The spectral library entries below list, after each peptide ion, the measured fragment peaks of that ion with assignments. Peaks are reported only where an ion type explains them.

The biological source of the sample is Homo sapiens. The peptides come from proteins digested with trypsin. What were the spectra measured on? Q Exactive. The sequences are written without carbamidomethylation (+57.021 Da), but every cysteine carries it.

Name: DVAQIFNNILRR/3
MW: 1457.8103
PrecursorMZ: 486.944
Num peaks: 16
120.081 14 imm. F
175.119 11 y1
187.108 59 a2
200.103 14 int(AQ)
215.103 15 b2
313.187 3 int(AQI)
768.448 4 y6-NH3
785.473 3 y6
915.513 7 y7-NH3
932.543 19 y7
1028.600 5 y8-NH3
1045.628 34 y8
1156.663 12 y9-NH3
1173.686 26 y9
1227.698 4 y10-NH3
1244.722 100 y10
Confidence: almost certain, 99%

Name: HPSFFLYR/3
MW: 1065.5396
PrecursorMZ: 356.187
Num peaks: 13
110.072 9 imm. H
120.081 100 imm. F
136.076 10 imm. Y
158.092 7 y1-NH3
175.119 24 y1
235.119 35 b2
304.139 8 b3-H2O
321.155 7 y2-NH3
322.151 7 b3
338.182 38 y2
451.207 8 b4-H2O
451.265 34 y3
469.219 11 b4
Confidence: almost certain, 99%

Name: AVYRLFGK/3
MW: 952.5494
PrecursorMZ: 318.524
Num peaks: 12
112.087 12 imm. R-NH3
120.081 59 imm. F
129.102 15 y1-H2O
136.076 67 imm. Y
143.118 100 a2
147.113 7 y1
186.123 15 y2-H2O
204.134 15 y2
316.165 11 b3-H2O
464.286 11 y4
750.431 21 b6
783.451 43 y6
Confidence: almost certain, 98%